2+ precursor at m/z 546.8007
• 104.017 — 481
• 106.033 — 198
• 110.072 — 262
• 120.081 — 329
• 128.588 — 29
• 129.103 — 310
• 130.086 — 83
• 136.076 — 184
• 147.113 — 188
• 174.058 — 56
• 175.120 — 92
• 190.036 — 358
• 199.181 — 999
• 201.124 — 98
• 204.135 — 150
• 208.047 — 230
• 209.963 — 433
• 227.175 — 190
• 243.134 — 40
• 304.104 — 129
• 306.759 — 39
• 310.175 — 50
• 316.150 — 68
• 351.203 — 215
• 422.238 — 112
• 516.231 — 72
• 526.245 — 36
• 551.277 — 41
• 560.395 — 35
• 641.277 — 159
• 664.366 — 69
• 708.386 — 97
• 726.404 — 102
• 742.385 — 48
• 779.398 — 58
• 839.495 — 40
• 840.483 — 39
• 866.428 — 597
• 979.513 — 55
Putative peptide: LLSDIEAFGK [99%]
Elemental formula: C50H81N11O16
Calculated mass: 1091.5863 Da
Precursor mass error: +0.5 ppm
Bonds covered: 9 of 9
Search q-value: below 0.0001
Measured neutral mass: 1091.587 Da
Order taken from the database: none
Fragment matches: 120.081: imm. F | 129.103: y1-H2O | 130.086: y1-NH3 | 147.113: y1 | 199.181: a2 | 201.124: internal LS | 204.135: y2 | 227.175: b2 | 243.134: internal IE | 316.150: internal LSD | 351.203: y3 | 422.238: y4 | 551.277: y5 | 664.366: y6 | 742.385: b7 | 779.398: y7 | 866.428: y8 | 979.513: y9

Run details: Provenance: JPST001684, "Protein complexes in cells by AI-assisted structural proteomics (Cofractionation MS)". The specimen is from Bacillus subtilis subsp. subtilis str. 168. Sample conditions: strain: 168. Digested with trypsin. Which instrument? Q Exactive.